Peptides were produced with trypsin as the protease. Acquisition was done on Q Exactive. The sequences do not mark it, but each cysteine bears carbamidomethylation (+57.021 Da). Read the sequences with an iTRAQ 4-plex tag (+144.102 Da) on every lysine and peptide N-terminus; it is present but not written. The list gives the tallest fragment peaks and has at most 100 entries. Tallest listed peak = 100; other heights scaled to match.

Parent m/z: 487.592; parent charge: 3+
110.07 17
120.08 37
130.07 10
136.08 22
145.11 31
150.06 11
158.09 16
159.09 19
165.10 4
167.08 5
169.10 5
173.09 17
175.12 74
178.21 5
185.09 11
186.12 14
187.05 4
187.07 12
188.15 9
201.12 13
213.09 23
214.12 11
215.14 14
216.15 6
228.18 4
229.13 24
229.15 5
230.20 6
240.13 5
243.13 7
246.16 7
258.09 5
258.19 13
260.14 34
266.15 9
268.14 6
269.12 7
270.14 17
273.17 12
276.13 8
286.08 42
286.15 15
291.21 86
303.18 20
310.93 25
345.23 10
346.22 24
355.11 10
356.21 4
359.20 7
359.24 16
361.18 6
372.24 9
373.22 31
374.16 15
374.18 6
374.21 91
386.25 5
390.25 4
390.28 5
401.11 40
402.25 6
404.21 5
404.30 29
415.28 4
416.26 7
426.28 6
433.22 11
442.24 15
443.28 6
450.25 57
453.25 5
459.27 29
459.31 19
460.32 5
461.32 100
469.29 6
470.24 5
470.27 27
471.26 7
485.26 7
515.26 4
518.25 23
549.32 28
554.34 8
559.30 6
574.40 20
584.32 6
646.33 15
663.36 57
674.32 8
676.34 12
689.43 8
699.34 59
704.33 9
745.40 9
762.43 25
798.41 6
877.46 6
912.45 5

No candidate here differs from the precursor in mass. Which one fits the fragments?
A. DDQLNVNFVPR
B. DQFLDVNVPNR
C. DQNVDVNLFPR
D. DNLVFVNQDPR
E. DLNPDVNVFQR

It is E, DLNPDVNVFQR. Matched b and y ions by option: 3 for A, 2 for B, 3 for C, 4 for D and 13 for E.

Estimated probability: 0.99
Marked peaks: 120.08: Imm-F | 145.11: cleaved tag | 158.09: y1-NH3 | 175.12: y1 | 260.14: b1 | 286.15: y2-NH3 | 303.18: y2 | 345.23: a2 | 361.18: int. NVF | 373.22: b2 | 433.22: y3-NH3 | 450.25: y3 | 459.27: a3 | 470.24: b3-NH3 | 549.32: y4 | 584.32: b4 | 646.33: y5-NH3 | 663.36: y5 | 699.34: b5 | 745.40: y6-NH3 | 762.43: y6 | 798.41: b6 | 877.46: y7 | 912.45: b7